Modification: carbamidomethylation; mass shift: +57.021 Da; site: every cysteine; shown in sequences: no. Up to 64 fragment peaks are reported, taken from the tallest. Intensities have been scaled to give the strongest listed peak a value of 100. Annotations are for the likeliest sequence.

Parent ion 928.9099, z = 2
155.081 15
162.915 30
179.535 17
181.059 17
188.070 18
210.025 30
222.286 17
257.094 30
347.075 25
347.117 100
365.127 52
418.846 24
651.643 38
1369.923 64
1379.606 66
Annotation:
  347.117 y2-H2O
  365.127 y2
  1379.606 b12
Match: EAYNLVRDDTSDICW
Probability correct: 0.60
Observed mass: 1855.805 Da

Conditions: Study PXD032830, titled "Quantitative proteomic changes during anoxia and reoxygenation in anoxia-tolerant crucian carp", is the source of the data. Experimental condition: organism: Carassius carassius. Proteolysis was carried out with trypsin. Note that the instrument was Q Exactive.